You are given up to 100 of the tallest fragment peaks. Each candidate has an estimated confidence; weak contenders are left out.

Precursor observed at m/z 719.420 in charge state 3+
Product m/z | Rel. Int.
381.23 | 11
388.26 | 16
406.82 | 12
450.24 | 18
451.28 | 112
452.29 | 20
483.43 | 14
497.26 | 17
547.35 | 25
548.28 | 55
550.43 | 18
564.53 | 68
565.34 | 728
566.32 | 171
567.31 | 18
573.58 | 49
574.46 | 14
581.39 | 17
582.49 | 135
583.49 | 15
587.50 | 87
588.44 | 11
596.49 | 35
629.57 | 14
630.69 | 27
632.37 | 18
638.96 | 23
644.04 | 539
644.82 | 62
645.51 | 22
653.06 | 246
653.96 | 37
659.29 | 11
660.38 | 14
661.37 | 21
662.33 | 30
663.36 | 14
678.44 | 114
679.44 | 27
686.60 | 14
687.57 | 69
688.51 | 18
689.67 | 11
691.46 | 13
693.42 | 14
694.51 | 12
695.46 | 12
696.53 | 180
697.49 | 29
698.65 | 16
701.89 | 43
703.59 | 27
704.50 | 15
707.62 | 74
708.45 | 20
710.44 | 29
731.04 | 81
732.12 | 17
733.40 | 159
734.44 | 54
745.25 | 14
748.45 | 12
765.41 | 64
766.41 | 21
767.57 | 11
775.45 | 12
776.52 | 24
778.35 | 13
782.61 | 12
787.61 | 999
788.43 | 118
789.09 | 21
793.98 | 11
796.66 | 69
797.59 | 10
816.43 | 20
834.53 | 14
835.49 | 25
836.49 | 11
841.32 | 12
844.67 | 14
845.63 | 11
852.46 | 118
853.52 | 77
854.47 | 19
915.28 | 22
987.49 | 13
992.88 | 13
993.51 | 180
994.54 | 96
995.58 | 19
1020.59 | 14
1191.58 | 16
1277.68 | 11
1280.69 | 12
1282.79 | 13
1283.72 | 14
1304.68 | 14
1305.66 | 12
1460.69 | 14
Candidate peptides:
  [+304.2071]-VDLTPYPTISSINK[+304.2071]: 0.99
Monoisotopic mass: 2155.2386 Da | Matched intensity: 73% | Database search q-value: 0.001 | Protein match: Maleylacetoacetate isomerase (GSTZ1, O43708) | Location: 178-191 | Organism: Homo sapiens | Measured neutral mass: 2155.238 Da
Ions assigned: 787.61 = b12-H2O²⁺; 565.34 = y2; 644.04 = b9-H2O²⁺; 653.06 = b9²⁺; 696.53 = b10²⁺; 993.51 = b6; 566.32 = y2 M+1; 733.40 = b4; 582.49 = y8²⁺; 852.46 = y5; 678.44 = y3; 451.28 = y1; 994.54 = b6 M+1; 587.50 = b8-H2O²⁺; 731.04 = b11-H2O²⁺; 796.66 = b12²⁺; 765.41 = y4; 548.28 = y2-NH3; 734.44 = b4 M+1; 596.49 = b8²⁺; 679.44 = y3 M+1; 835.49 = y5-NH3; 547.35 = y2-H2O; 766.41 = y4 M+1; 661.37 = y3-NH3; 452.29 = y1 M+1; 836.49 = y5-NH3 M+1

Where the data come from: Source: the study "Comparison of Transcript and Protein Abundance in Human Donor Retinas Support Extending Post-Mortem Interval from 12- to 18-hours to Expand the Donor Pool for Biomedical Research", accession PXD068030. The specimen is from Homo sapiens. The sample: material: retina (macular punch inferior to fovea); mixed in multiplex: post-mortem interval 12 h and 18 h, 7 donors; fraction: high pH fraction 31% acetonitrile. The sample was digested using trypsin. Mass spectrometer: Orbitrap Eclipse. Fragmentation method: CID. Expect fragment mass errors of up to 0.5 m/z.